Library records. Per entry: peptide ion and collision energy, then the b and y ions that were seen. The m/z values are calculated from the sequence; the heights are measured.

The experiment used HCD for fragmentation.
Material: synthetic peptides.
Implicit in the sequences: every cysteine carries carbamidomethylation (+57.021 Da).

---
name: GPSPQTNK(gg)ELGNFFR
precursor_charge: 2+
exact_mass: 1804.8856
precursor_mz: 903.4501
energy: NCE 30
masses: [1651.819, 1564.787, 1467.734, 1339.675, 1238.628, 1166.580, 1124.585, 1053.496, 924.453, 882.447, 874.939, 826.413, 782.897, 753.404, 734.371, 682.315, 670.341, 640.320, 583.299, 568.273, 469.256, 467.225, 339.166, 322.187, 242.114, 175.119, 155.081]
heights: [7, 5, 5, 21, 15, 3, 12, 2, 3, 19, 5, 8, 100, 20, 2, 2, 3, 27, 5, 2, 6, 4, 2, 6, 6, 10, 7]
label: ["y13", "y12", "y11", "y10", "y9", "b10", "y8", "b9", "b8", "y7", "y14++", "y13++", "y12++", "y6", "y11++", "b7", "y10++", "y5", "y4", "b6", "y3", "b5", "b4", "y2", "b3", "y1", "b2"]

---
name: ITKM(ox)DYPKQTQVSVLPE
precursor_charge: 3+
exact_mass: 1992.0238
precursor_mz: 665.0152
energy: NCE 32
masses: [1121.566, 818.424, 768.890, 768.360, 752.388, 725.374, 675.840, 605.296, 358.197, 343.234, 245.113, 215.139]
heights: [2, 4, 5, 8, 2, 3, 3, 3, 4, 1, 100, 3]
label: ["b9", "b14++", "b13++", "b6", "y13++", "b12++", "b11++", "b5", "y3", "b3", "y2", "b2"]

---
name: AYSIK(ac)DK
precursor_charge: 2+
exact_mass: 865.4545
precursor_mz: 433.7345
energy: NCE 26
masses: [795.425, 632.361, 545.329, 432.245, 398.216, 322.140, 316.684, 262.140, 235.108, 147.113]
heights: [6, 100, 12, 26, 5, 4, 1, 5, 19, 3]
label: ["y6", "y5", "y4", "y3", "y6++", "b3", "y5++", "y2", "b2", "y1"]

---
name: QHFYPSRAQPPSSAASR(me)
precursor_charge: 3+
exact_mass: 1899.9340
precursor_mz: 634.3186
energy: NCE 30
masses: [985.506, 916.442, 818.416, 786.410, 744.881, 689.358, 663.350, 614.823, 592.305, 505.273, 494.243, 458.725, 413.193, 393.709, 345.182, 266.125, 189.135]
heights: [2, 9, 100, 17, 58, 12, 92, 3, 9, 2, 1, 2, 7, 22, 2, 9, 4]
label: ["y10", "b7", "y15++", "y8", "y14++", "y7", "y13++", "y12++", "y6", "y5", "b8++", "b7++", "b3", "y8++", "y7++", "b2", "y1"]

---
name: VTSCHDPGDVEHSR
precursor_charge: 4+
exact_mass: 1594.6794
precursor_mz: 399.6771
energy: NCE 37
masses: [1011.449, 896.422, 799.369, 742.348, 700.272, 627.321, 574.758, 528.253, 506.228, 448.715, 436.851, 399.210, 383.508, 371.678, 314.164, 264.630, 262.151, 201.123, 200.109, 175.119]
heights: [3, 47, 33, 17, 1, 46, 2, 73, 2, 22, 2, 100, 4, 3, 7, 5, 47, 13, 28, 33]
label: ["y9", "y8", "y7", "y6", "b6", "y5", "y10++", "y4", "y9++", "y8++", "y11+++", "y3", "y10+++", "y6++", "y5++", "y4++", "y2", "b2", "y3++", "y1"]

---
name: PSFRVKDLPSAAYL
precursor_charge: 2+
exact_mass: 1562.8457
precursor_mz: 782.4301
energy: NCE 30
masses: [1269.695, 1198.658, 1127.621, 1040.589, 943.536, 830.452, 734.408, 716.883, 715.425, 635.351, 599.833, 587.330, 564.314, 520.798, 488.262, 472.272, 437.239, 366.202, 332.160, 295.165, 185.092, 132.102]
heights: [23, 12, 6, 7, 51, 51, 10, 58, 13, 100, 39, 13, 9, 10, 11, 6, 2, 2, 3, 36, 15, 4]
label: ["b12", "b11", "b10", "b9", "b8", "b7", "y7", "b13++", "b6", "b12++", "b11++", "b5", "b10++", "b9++", "b4", "b8++", "y4", "y3", "b3", "y2", "b2", "y1"]